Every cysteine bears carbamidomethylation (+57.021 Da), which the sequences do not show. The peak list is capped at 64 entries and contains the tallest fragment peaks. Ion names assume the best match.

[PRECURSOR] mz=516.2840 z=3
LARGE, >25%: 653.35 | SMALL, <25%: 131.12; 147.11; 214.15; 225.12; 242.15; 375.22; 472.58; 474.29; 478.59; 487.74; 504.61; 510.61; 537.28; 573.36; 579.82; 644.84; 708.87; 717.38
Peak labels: y1 at 147.11, a2 at 214.15, b2-NH3 at 225.12, b2 at 242.15, y3 at 375.22, y4 at 474.29, y11+++ at 478.59, b7++ at 487.74, p-NH3+++ at 510.61, b8++ at 537.28, y5 at 573.36, y9++ at 579.82, y10-NH3++ at 644.84, y10++ at 653.35, y11-NH3++ at 708.87, y11++ at 717.38
ID: LQFERWNVVLDK (confidence 0.99)
Modified residues: none; Monoisotopic mass: 1545.8304 Da; Intensity explained: 95%; Cleavages seen: 7 of 11; Residues the ladder does not order: E4-N7, L10-D11

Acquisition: The sample: run type: standard. Fragmented using HCD. These are synthetic peptides, not a digest.